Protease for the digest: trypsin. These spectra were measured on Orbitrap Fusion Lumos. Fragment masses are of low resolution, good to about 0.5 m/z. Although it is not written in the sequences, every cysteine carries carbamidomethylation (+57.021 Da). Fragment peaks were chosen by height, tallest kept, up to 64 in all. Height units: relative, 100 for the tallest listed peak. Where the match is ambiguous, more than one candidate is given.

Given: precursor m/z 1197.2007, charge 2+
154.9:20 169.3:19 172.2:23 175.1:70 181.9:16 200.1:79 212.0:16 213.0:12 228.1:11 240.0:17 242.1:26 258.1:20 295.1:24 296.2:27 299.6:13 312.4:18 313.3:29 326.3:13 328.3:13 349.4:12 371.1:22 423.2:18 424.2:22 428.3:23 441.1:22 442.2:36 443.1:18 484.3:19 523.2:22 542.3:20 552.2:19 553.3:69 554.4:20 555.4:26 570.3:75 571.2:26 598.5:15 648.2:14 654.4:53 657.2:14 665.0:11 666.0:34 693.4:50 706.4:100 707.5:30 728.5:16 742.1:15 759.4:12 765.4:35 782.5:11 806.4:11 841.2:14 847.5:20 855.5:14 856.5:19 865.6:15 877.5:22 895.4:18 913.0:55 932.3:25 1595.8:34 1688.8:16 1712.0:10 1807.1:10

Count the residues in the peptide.
21 amino acid residues.

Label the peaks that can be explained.
- y1, 175.1
- y6, 706.4
- y12(2+), 693.4
- y14(2+), 806.4
- y15(2+), 856.5
- y16(2+), 913.0
- b2, 200.1
- b3, 313.3
- b4, 441.1
- b5, 570.3
- b7, 782.5
- b8, 895.4
- y16-NH3, 1807.1
- b2-H2O, 181.9
- b3-H2O, 295.1
- b3-NH3, 296.2
- b4-H2O, 423.2
- b4-NH3, 424.2
- b5-H2O, 552.2
- b5-NH3, 553.3
- b7-NH3, 765.4
- b8-H2O, 877.5
- a2, 172.2
- a5, 542.3
- b5-NH3+i, 554.4
- b5+i, 571.2
- y6+i, 707.5

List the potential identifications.
QALQEIVILPSLRPELFTGLR
Probability: 99%
Next best: none found

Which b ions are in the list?
b2, b3, b4, b5, b7 and b8.

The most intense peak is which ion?
For m/z 706.4, the assignment is y6: the last 6 residues (LFTGLR), charge 1+.

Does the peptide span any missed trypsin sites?
There are none.